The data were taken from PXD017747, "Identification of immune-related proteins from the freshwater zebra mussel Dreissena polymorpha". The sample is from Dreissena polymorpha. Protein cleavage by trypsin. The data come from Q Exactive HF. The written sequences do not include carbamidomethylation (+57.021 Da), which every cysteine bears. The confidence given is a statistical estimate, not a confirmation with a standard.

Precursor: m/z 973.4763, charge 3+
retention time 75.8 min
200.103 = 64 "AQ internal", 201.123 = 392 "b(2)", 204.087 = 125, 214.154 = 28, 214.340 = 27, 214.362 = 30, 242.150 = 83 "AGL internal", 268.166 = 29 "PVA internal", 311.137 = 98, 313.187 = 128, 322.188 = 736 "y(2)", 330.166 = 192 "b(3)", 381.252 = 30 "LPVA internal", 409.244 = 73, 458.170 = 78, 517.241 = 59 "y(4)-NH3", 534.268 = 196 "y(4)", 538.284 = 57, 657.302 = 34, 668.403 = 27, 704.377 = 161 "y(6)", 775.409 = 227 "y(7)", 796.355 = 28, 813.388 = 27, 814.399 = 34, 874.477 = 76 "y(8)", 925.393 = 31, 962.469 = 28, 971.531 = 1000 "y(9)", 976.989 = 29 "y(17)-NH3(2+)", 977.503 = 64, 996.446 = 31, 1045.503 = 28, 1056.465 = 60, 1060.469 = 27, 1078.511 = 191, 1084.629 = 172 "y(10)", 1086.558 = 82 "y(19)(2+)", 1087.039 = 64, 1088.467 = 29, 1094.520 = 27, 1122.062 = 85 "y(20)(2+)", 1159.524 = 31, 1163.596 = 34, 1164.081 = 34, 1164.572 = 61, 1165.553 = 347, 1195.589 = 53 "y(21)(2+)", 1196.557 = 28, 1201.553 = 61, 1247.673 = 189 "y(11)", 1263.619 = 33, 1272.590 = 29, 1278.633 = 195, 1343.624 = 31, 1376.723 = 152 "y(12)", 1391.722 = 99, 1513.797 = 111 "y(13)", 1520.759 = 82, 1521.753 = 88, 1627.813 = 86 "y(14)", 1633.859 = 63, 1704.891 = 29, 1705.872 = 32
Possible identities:
#1 TVEAQM(ox)ASDQTLNHEYLPVAGLPDFR [99%]
Mods: oxidation on M6
Intensity explained: 61%
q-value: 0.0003
Observed mass: 2917.407 Da
Residues the ladder does not order: T1-V2, A4-Q5, S8-L12, G21-L22, P23-D24, F25-R26